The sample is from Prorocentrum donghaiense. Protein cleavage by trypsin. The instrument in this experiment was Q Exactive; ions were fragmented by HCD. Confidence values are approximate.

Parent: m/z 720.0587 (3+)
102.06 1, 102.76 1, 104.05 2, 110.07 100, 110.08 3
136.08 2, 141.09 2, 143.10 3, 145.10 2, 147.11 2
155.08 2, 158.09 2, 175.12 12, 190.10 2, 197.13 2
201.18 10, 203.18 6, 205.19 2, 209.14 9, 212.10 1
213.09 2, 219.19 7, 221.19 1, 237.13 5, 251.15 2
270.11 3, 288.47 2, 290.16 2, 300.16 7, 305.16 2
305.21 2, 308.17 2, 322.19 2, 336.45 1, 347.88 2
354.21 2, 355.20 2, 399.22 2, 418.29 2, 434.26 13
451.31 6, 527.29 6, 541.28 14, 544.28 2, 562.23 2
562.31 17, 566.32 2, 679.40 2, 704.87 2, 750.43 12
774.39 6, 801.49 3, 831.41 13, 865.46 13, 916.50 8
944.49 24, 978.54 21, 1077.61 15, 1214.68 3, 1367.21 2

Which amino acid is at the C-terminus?
Arginine, written R.

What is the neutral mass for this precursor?
The value is 2157.154 Da, the product of (m/z − 1.00728) and 3.

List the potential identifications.
[iTRAQ8plex]-EQPDGLHVIDAIMIFR, 99%

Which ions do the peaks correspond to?
102.06,imm(E)
104.05,imm(M)
110.07,imm(H)
158.09,y1-NH3
175.12,y1
209.14,int(HV-CO)
213.09,int(PD)
237.13,int(HV)
251.15,int(LH)
270.11,int(PDG)
300.16,int(IDA)
305.16,y2-NH3
308.17,int(GLH)
322.19,y2
399.22,int(VIDA)
434.26,b1
541.28,b7^2
562.31,b2
566.32,y4
679.40,y5
704.87,b10^2
750.43,y6
774.39,b4
831.41,b5
865.46,y7
916.50,a6
944.49,b6
978.54,y8
1077.61,y9
1214.68,y10

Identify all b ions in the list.
b1, b2, b4, b5, b6, b7 and b10.

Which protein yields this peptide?
Eukaryotic translation initiation factor 4E (PCOR1329_LOCUS41803, A0ABN9TS45, Prorocentrum cordatum), residues 93 to 108.